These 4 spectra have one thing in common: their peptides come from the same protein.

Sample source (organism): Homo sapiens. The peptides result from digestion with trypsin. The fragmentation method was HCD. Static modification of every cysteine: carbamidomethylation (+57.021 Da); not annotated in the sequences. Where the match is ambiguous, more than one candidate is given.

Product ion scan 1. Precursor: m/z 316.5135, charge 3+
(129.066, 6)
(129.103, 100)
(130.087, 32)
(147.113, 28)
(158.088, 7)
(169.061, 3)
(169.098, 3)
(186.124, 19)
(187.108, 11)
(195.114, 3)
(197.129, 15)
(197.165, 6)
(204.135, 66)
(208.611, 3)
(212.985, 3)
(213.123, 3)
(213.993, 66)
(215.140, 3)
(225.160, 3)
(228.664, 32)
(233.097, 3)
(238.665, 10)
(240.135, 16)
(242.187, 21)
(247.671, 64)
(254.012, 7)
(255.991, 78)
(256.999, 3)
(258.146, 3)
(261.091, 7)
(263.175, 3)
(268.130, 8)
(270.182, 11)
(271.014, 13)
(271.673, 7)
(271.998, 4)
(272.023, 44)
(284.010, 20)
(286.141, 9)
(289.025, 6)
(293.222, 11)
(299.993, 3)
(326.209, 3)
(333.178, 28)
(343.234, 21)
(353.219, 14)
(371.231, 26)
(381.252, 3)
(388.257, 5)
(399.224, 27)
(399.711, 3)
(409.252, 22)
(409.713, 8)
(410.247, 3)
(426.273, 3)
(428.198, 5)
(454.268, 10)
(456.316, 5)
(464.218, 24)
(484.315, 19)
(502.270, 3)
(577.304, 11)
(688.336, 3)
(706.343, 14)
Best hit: LKEIMEGK
Certainty: 99%
Interpreted peaks: 129.103 (y1-18); 204.135 (y2); 130.087 (y1-17); 333.178 (y3); 147.113 (y1); 371.231 (b3); 464.218 (y4); 343.234 (a3); 242.187 (b2); 186.124 (y2-18); 484.315 (b4); 706.343 (y6); 353.219 (b3-18); 187.108 (y2-17); 577.304 (y5); 158.088 (y3-18^2); 456.316 (a4); 225.160 (b2-17); 688.336 (y6-18); 502.270 (int KEIM)

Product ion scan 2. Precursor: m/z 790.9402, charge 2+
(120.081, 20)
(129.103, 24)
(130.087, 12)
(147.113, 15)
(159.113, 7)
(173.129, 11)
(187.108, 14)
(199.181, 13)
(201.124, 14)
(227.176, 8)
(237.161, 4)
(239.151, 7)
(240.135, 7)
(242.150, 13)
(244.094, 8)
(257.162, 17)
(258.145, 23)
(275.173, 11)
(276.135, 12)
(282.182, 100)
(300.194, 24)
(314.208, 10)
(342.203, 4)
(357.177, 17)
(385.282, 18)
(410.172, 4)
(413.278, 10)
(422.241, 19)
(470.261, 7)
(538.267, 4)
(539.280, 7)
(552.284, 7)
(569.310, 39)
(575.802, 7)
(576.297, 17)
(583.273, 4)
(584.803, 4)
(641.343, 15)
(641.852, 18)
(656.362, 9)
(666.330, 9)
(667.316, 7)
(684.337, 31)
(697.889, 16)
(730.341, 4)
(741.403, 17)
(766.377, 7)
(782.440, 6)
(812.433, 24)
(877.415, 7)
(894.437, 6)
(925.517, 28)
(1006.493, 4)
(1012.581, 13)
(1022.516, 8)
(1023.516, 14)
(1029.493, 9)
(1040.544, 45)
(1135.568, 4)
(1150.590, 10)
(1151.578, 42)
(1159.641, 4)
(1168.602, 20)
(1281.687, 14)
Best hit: VSLLQDLKDFFQK
Certainty: 99%
Interpreted peaks: 282.182 (b3-18); 1040.544 (y8); 1151.578 (y9-17); 569.310 (y4); 684.337 (y5); 925.517 (y7); 300.194 (b3); 129.103 (y1-18); 812.433 (y6); 258.145 (y2-17); 1168.602 (y9); 120.081 (imm. F); 422.241 (y3); 385.282 (a4); 576.297 (y9-17^2); 741.403 (y12^2); 257.162 (y2-18); 357.177 (int LQD); 697.889 (y11^2); 641.343 (y10^2); 147.113 (y1); 1023.516 (y8-17); 1281.687 (y10); 187.108 (b2); 201.124 (int SL); 242.150 (int LQ); 199.181 (int LL-28); 130.087 (y1-17); 276.135 (int FQ); 173.129 (int SL-28); 275.173 (y2); 314.208 (int SLL); 1150.590 (y9-18); 413.278 (b4); 656.362 (b6); 666.330 (y5-18); 244.094 (int QD); 227.176 (int LL); 159.113 (a2); 575.802 (y9-18^2); 552.284 (y4-17); 470.261 (int LLQD); 667.316 (y5-17); 410.172 (int DFF); 584.803 (y9^2); 1159.641 (b10); 538.267 (int KDFF)

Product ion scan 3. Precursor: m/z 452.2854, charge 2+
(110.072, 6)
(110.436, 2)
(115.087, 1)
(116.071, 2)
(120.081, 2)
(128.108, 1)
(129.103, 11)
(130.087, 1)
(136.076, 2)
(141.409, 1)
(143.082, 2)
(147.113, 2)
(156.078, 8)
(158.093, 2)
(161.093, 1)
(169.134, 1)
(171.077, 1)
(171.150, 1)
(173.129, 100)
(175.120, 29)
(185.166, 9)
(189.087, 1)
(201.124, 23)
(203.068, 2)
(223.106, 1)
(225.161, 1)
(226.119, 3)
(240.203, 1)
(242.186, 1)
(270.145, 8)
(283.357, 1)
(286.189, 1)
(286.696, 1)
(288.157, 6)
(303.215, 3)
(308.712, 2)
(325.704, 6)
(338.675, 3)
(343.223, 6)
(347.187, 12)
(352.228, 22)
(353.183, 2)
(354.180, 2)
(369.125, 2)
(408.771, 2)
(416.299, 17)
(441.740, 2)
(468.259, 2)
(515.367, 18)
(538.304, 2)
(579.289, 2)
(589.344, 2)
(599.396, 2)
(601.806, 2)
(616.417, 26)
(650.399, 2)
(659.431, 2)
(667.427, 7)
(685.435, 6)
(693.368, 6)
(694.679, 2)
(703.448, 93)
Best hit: SLSTVLKR
Certainty: 99%
Interpreted peaks: 173.129 (a2); 703.448 (y6); 175.120 (y1); 616.417 (y5); 201.124 (b2); 352.228 (y6^2); 515.367 (y4); 416.299 (y3); 270.145 (b3-18); 685.435 (y6-18); 288.157 (b3); 343.223 (y6-18^2); 303.215 (y2); 408.771 (y7^2); 308.712 (y5^2); 158.093 (y1-17); 171.077 (int ST-18); 242.186 (int LK); 161.093 (int ST-28); 189.087 (int ST); 286.189 (y2-17)

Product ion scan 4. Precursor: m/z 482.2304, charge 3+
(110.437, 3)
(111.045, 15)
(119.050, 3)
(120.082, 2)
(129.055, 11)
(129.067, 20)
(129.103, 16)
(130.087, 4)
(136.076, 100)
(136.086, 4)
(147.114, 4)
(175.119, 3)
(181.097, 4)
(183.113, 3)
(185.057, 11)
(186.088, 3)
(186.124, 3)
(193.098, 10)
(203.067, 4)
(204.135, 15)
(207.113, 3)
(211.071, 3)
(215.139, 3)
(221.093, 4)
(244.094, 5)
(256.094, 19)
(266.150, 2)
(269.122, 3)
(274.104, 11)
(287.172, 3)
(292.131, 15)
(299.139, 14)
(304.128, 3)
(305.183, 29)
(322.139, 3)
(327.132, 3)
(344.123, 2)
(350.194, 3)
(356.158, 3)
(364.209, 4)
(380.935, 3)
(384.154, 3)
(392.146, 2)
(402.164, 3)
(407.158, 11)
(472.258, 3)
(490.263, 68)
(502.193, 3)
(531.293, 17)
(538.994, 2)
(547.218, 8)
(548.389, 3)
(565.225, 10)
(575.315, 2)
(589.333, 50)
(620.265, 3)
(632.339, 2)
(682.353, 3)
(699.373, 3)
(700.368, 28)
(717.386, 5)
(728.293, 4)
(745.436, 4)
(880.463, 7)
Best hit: GADSAYYQVGQTGK
Certainty: 99%
Interpreted peaks: 136.076 (imm. Y); 490.263 (y5); 589.333 (y6); 305.183 (y3); 700.368 (y7-17); 129.067 (b2); 256.094 (int ADS-18); 129.103 (y1-18); 204.135 (y2); 292.131 (int YQ); 274.104 (int ADS); 185.057 (int DS-18); 565.225 (b6); 547.218 (b6-18); 880.463 (y8); 244.094 (b3); 717.386 (y7); 203.067 (int DS); 728.293 (b7); 147.114 (y1); 130.087 (y1-17); 699.373 (y7-18); 186.124 (y2-18); 350.194 (y7-18^2); 304.128 (int SAY-18); 472.258 (y5-18); 402.164 (b5); 322.139 (int SAY); 186.088 (int GQ); 384.154 (b5-18); 287.172 (y3-18)

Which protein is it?
1-phosphatidylinositol 3-phosphate 5-kinase (PIKFYVE, Q9Y2I7).